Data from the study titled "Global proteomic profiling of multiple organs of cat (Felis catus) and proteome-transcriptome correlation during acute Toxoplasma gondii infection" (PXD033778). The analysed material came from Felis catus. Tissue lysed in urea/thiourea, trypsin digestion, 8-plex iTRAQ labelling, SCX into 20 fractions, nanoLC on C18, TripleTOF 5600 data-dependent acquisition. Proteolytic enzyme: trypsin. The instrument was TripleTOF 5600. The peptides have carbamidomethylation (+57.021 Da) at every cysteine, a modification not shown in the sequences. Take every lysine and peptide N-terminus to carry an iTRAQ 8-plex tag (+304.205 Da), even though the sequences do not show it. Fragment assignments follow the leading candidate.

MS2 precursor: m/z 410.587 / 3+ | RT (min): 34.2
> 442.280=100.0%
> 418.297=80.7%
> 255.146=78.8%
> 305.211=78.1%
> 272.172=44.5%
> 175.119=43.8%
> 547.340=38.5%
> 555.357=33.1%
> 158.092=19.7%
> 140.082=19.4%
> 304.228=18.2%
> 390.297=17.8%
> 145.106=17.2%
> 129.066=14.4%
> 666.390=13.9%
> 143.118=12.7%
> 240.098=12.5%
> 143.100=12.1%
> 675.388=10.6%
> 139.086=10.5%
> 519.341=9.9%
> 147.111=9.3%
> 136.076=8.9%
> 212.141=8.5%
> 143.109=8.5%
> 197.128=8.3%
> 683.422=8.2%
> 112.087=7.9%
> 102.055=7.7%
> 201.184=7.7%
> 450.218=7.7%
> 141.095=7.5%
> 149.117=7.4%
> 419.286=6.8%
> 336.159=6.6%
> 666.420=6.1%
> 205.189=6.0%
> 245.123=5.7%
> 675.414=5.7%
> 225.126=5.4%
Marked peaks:
y1 +R 175.119
y2 +P 272.172
y4 +GI 442.280
y5 +L 555.357
y6 +Q 683.422
b1 +L 418.297
b2 +E 547.340
b3 +Q 675.388
y1-NH3 158.092
y2-NH3 255.146
y6-NH3 666.390
a1 390.297
a2 519.341
Imm-E 102.055
Imm-R-NH3 112.087
intact tag 305.211
Peptide call: LEQLGIPR
Chance of being right: 0.99
Backbone bonds with an ion: 6 of 7
Protein's organism: Felis catus
Neutral mass: 1228.739 Da